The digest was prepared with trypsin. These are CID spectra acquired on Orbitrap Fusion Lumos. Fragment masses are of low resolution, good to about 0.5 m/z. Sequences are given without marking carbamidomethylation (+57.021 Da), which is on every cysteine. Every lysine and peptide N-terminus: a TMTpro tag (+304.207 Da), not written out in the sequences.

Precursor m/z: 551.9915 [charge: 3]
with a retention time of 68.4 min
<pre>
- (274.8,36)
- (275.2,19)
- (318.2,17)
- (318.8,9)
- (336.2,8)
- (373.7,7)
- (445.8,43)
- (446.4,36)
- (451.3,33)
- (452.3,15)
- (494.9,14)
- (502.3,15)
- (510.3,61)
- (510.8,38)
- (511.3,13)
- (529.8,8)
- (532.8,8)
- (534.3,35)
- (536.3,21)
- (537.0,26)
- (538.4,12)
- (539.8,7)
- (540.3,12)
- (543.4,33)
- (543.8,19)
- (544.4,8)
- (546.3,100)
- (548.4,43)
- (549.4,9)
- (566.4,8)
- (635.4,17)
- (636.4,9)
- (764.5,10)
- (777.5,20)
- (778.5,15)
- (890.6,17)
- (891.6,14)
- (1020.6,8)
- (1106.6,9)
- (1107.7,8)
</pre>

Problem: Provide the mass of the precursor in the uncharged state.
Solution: 1652.953 Da, where the mass equals 3 times (m/z − 1.00728).

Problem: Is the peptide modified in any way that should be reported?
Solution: Negative.

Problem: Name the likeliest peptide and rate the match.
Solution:
1. TEELIESPK 95%

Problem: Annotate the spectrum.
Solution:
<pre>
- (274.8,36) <y2++>
- (275.2,19) <?>
- (318.2,17) <y3++>
- (318.8,9) <?>
- (336.2,8) <?>
- (373.7,7) <y4-H2O++>
- (445.8,43) <b5++>
- (446.4,36) <?>
- (451.3,33) <y1>
- (452.3,15) <?>
- (494.9,14) <?>
- (502.3,15) <?>
- (510.3,61) <b6++>
- (510.8,38) <?>
- (511.3,13) <?>
- (529.8,8) <?>
- (532.8,8) <?>
- (534.3,35) <?>
- (536.3,21) <?>
- (537.0,26) <?>
- (538.4,12) <?>
- (539.8,7) <?>
- (540.3,12) <?>
- (543.4,33) <?>
- (543.8,19) <?>
- (544.4,8) <?>
- (546.3,100) <p-H2O+++>
- (548.4,43) <y2>
- (549.4,9) <y2 M+1>
- (566.4,8) <?>
- (635.4,17) <y3>
- (636.4,9) <?>
- (764.5,10) <y4>
- (777.5,20) <b4>
- (778.5,15) <?>
- (890.6,17) <b5>
- (891.6,14) <?>
- (1020.6,8) <?>
- (1106.6,9) <b7>
- (1107.7,8) <?>
</pre>

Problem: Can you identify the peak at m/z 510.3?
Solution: Ion: b6++. m/z: 510.3. Corresponds to the first 6 residues (TEELIE), charge 2+.

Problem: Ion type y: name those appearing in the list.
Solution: y1, y2, y3 and y4.